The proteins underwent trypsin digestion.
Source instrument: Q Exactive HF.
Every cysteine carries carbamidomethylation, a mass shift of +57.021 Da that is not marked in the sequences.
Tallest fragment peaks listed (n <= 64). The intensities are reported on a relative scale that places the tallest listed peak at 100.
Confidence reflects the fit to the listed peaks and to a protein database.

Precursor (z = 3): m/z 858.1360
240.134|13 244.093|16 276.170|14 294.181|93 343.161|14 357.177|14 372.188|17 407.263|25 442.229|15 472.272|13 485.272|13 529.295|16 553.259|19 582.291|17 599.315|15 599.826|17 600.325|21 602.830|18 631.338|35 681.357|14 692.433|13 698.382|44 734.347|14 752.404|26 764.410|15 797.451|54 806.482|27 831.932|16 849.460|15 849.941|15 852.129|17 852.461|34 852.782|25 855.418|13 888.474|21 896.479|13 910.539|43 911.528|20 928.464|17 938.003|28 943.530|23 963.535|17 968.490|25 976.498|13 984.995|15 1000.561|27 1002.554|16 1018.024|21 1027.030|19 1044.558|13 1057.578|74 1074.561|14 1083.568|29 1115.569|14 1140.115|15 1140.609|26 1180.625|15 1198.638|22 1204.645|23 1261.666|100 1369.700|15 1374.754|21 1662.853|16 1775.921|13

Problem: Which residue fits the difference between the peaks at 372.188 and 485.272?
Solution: The gap is 113.084, which matches leucine or isoleucine (L/I), residue mass 113.084.

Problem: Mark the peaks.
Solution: y2 +FK (294.181), y3 +I (407.263), y6 +ATL (692.433), y7 +N (806.482), y8 +H (943.530), y8²⁺ (472.272), y9 +G (1000.561), y10 +G (1057.578), y10²⁺ (529.295), y11 +F (1204.645), y11²⁺ (602.830), y12 +G (1261.666), y12²⁺ (631.338), y13 +L (1374.754), y16 +SNS (1662.853), y16²⁺ (831.932), y17²⁺ +L (888.474), y18²⁺ +V (938.003), y20²⁺ +NV (1044.558), b3 +KQD (372.188), b4 +L (485.272), b5 +N (599.315), b6 +V (698.382), b7 +V (797.451), b8 +L (910.539), b11 +SNS (1198.638), b11²⁺ (599.826), b19²⁺ (976.498), b20²⁺ +T (1027.030), b21²⁺ +L (1083.568), b22²⁺ +I (1140.115), y2-H2O (276.170), b2-NH3 (240.134), b5-NH3 (582.291), b6-NH3 (681.357), b11-H2O (1180.625), b20-H2O²⁺ (1018.024), b21-H2O²⁺ (1074.561), precursor-H2O³⁺ (852.129), precursor-NH3³⁺ (852.461), QD internal (244.093), DLN internal (343.161), QDL internal (357.177), DLNV internal (442.229), b11²⁺ isotope (600.325), b22²⁺ isotope (1140.609)

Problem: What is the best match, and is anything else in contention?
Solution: KQDLNVVLSNSLGFGGHNATLIFK
Reliability: high